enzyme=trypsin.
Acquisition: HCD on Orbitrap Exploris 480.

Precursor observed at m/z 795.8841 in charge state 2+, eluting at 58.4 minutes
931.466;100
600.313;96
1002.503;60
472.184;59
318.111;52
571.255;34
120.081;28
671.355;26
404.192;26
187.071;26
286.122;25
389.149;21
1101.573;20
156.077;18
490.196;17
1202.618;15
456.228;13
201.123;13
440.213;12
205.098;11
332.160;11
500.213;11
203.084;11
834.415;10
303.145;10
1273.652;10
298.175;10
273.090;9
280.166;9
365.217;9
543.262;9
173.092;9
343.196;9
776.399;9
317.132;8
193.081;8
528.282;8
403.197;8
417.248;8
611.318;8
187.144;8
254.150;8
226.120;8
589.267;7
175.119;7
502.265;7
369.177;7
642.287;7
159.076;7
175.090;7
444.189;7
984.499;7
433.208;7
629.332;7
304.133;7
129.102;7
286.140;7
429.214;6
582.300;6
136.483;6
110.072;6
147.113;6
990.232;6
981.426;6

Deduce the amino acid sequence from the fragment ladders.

The 2+ precursor at m/z 795.8841 corresponds to a neutral mass of 1589.754 Da.

y series, C-terminal end first, starting from the mass of water plus a proton (19.018):
y1 156.077: +137.059 = H
y2 303.145: +147.068 = F
y3 404.192: +101.047 = T
y5 600.313: +196.121 = possibly P + V (order not shown)
y6 671.355: +71.042 = A
y7 834.415: +163.060 = Y
y8 931.466: +97.051 = P
y9 1002.503: +71.037 = A
y10 1101.573: +99.070 = V
y11 1202.618: +101.045 = T
y12 1273.652: +71.034 = A
Difference between MH+ and the last y ion: 317.11 = possibly M + W (order not shown)

b series, N-terminal end first, starting from the mass of a proton (1.007):
b ion 187.071: +186.064 = possibly W, or A + D, or E + G (order not shown)
b ion 318.111: +131.040 = M
b ion 389.149: +71.038 = A
b ion 490.196: +101.047 = T
b ion 589.267: +99.071 = V

That gives [gap 186.064]MATVAPYA[gap 196.121]TFH; these steps do not settle the rest.

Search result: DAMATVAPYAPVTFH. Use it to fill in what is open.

The gap of 186.064 is DA, calculated 186.064.
The gap of 196.121 is PV, calculated 196.121.
The whole peptide comes to 1589.755 Da, against 1589.754 measured.

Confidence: 0.99
Peak assignments: 156.077: y1 | 303.145: y2 | 404.192: y3 | 600.313: y5 | 671.355: y6 | 834.415: y7 | 931.466: y8 | 1002.503: y9 | 1101.573: y10 | 1202.618: y11 | 1273.652: y12 | 187.071: b2 | 318.111: b3 | 389.149: b4 | 490.196: b5 | 589.267: b6 | 582.300: y5-H2O | 984.499: y9-H2O | 472.184: b5-H2O | 571.255: b6-H2O | 642.287: b7-H2O | 159.076: a2 | 173.092: int(AT) | 175.090: int(AM-CO) | 201.123: int(TV) | 203.084: int(AM) | 280.166: int(PVT-H2O) | 286.122: int(MAT-H2O) | 298.175: int(PVT) | 304.133: int(MAT) | 332.160: int(APY) | 343.196: int(ATVA) | 403.197: int(MATV) | 429.214: int(PYAP) | 528.282: int(PYAPV) | 629.332: int(PYAPVT) | 110.072: Imm-H | 120.081: Imm-F